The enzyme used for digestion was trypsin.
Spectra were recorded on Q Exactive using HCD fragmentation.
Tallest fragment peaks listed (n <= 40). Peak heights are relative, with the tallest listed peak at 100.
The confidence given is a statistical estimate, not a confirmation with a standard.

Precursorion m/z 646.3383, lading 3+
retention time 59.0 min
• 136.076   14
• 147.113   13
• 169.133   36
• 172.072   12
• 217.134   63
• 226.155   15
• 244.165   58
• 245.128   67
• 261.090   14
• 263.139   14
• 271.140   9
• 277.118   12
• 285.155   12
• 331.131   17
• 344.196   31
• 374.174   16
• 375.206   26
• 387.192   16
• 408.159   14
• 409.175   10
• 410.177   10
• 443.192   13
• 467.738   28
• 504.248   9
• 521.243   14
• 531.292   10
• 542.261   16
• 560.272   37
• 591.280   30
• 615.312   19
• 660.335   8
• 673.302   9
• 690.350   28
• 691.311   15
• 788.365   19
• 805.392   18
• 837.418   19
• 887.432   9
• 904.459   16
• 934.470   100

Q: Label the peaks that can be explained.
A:
* 147.113 = y1 +K
* 244.165 = y2 +P
* 375.206 = y3 +M
* 504.248 = y4 +E
* 591.280 = y5 +S
* 690.350 = y6 +V
* 837.418 = y7 +F
* 934.470 = y8 +P
* 467.738 = y8++
* 245.128 = b2 +LM
* 374.174 = b3 +E
* 521.243 = b4 +F
* 805.392 = b7 +LGN
* 904.459 = b8 +V
* 226.155 = y2-H2O
* 615.312 = y11-NH3++
* 788.365 = b7-NH3
* 887.432 = b8-NH3
* 217.134 = a2
* 172.072 = int GN
* 261.090 = int ME
* 271.140 = int GNV
* 277.118 = int EF
* 285.155 = int LGN
* 344.196 = int VPF
* 408.159 = int MEF
* 560.272 = int PFVSE
* 691.311 = int PFVSEM

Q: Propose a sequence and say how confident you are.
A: LMEFLGNVVPFVSEMPK (prob. 99%)